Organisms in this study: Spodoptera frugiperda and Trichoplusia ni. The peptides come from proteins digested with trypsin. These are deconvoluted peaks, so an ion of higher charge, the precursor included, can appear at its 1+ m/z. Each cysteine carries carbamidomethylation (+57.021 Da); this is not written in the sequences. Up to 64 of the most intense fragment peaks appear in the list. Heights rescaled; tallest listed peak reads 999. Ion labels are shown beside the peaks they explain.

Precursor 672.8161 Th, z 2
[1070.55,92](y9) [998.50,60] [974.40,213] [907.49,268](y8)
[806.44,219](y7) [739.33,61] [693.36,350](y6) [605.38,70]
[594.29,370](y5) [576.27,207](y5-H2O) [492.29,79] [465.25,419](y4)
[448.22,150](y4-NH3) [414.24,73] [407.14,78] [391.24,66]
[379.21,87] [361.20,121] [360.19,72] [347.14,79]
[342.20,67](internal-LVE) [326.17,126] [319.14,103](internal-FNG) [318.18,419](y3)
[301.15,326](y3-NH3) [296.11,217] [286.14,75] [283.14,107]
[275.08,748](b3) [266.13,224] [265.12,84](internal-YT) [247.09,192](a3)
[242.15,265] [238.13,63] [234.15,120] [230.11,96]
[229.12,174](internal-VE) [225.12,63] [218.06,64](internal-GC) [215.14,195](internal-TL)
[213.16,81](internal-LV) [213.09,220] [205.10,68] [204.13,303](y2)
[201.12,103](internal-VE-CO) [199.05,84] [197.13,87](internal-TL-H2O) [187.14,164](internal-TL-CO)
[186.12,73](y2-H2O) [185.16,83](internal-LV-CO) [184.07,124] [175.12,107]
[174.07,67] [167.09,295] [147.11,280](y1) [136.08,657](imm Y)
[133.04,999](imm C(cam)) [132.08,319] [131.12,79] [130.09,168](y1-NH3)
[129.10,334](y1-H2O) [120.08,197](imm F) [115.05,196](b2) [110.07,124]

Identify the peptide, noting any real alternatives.
1. GGCYTLVEFNGK (0.99)